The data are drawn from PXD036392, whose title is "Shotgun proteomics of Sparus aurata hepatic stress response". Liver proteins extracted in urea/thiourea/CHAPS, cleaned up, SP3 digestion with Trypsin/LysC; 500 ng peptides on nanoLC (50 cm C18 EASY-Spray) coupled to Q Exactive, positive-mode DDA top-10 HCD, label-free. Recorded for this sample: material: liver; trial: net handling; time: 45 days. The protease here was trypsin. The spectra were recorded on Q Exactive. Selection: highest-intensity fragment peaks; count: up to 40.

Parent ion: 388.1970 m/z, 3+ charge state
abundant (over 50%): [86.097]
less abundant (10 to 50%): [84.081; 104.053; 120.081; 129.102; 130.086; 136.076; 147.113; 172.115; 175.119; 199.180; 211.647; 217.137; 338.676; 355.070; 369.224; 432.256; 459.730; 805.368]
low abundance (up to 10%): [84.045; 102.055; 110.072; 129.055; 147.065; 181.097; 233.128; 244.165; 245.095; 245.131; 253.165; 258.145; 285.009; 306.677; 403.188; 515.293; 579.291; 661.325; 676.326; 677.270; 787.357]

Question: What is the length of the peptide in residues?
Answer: A total of 9 residues.

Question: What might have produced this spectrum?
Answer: MLIEDREEK, probability 99%

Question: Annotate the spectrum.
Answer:
- 84.045: immonium E-H2O
- 84.081: immonium K-NH3
- 86.097: immonium L/I
- 102.055: immonium E
- 104.053: immonium M
- 129.102: y1-H2O
- 130.086: y1-NH3
- 147.113: y1
- 217.137: a2
- 245.131: b2
- 258.145: y2-H2O
- 403.188: y6++
- 459.730: y7++
- 676.326: y5
- 787.357: y6-H2O
- 805.368: y6

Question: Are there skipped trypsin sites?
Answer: The enzyme failed to cut after R6, giving a count of 1.